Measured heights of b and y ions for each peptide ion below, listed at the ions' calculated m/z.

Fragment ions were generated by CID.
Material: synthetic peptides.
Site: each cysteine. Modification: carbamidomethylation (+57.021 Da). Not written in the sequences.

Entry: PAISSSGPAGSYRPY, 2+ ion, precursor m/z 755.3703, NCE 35
279.134 21 y2 / 282.181 11 b3 / 369.213 12 b4 / 435.235 18 y3 / 456.245 9 b5 / 484.235 2 y9^2+ / 527.751 1 y10^2+ / 543.277 7 b6 /
571.267 2 y11^2+ / 598.298 25 y4 / 600.299 12 b7 / 614.783 4 y12^2+ / 616.307 38 b13^2+ / 664.833 12 b14^2+ / 671.325 21 y13^2+ / 685.330 21 y5 /
697.352 3 b8 / 706.844 3 y14^2+ / 742.352 30 y6 / 768.389 7 b9 / 813.389 5 y7 / 825.410 6 b10 / 910.442 93 y8 / 912.442 9 b11 /
967.463 100 y9 / 1054.495 68 y10 / 1075.505 10 b12 / 1141.527 50 y11 / 1228.559 79 y12 / 1231.607 62 b13 / 1341.643 20 y13 / 1412.680 4 y14

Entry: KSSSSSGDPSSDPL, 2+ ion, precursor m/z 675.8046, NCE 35
229.155 47 y2 / 344.182 8 y3 / 368.659 1 b8^2+ / 390.198 1 b4 / 431.214 2 y4 / 477.230 4 b5 / 518.246 1 y5 / 561.731 8 b12^2+ /
564.262 5 b6 / 610.257 18 b13^2+ / 615.298 57 y6 / 621.284 4 b7 / 730.325 2 y7 / 736.311 62 b8 / 787.347 5 y8 / 833.364 2 b9 /
874.379 5 y9 / 920.396 8 b10 / 961.411 3 y10 / 1007.428 14 b11 / 1048.443 1 y11 / 1122.455 100 b12

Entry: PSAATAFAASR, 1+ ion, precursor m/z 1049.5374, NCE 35
327.166 20 b4 / 333.188 13 y3 / 404.225 17 y4 / 428.214 30 b5 / 499.251 58 b6 / 551.294 42 y5 / 622.331 45 y6 / 646.320 62 b7 /
717.357 75 b8 / 723.378 33 y7 / 788.394 85 b9 / 794.416 53 y8 / 865.453 100 y9 / 875.426 98 b10 / 952.485 42 y10